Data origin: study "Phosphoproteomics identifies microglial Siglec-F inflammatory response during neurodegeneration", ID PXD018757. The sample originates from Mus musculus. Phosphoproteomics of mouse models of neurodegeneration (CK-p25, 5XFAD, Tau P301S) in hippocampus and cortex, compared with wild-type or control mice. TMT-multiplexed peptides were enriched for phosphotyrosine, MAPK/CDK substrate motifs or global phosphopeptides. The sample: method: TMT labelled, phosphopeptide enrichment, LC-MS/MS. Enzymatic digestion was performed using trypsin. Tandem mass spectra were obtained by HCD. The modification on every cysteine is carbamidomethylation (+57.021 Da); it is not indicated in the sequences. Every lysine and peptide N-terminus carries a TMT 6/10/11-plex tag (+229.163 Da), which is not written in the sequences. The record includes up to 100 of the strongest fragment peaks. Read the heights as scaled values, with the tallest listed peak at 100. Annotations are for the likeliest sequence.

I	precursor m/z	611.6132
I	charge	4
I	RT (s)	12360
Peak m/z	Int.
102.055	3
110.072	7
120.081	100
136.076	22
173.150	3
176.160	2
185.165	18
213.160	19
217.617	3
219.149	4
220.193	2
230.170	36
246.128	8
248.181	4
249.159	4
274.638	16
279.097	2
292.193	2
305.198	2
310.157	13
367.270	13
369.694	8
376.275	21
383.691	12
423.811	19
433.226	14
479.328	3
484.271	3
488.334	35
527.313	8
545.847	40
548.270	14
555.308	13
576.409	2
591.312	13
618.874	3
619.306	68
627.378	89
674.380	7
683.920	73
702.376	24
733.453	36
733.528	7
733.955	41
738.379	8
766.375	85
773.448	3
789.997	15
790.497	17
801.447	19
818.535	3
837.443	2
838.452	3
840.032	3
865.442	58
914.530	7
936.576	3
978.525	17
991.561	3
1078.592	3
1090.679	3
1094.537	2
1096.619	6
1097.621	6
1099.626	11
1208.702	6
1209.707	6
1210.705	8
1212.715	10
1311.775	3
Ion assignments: 120.081 imm(F); 627.378 y6++; 766.375 b6+; 683.920 y7++; 619.306 b5+; 865.442 b7+; 733.955 y8++ iso1; 545.847 y5++; 230.170 cleaved tag; 733.453 y8++; 488.334 y4++; 702.376 b6-CH4SO+; 136.076 imm(Y); 376.275 y1+; 213.160 int VL; 423.811 y3++; 801.447 b7-CH4SO+; 185.165 int VL-CO; 790.497 y9++ iso1; 978.525 b8+; 789.997 y9++; 548.270 b4+; 591.312 a5+; 555.308 b5-CH4SO+; 367.270 y2++; 738.379 a6+; 914.530 b8-CH4SO+; 733.528 y2+; 479.328 y4-H2O++; 102.055 imm(E); 1090.679 y5+; 484.271 b4-CH4SO+; 837.443 a7+; 279.097 int YD
Proposed peptide: GM(ox)GGAFVLVLYDEIKK, 0.99
Elemental formula: C105[13C]12H190N21[15N]3O29S
Bonds covered: 12 of 15
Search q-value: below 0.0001
Precursor neutral mass: 2442.424 Da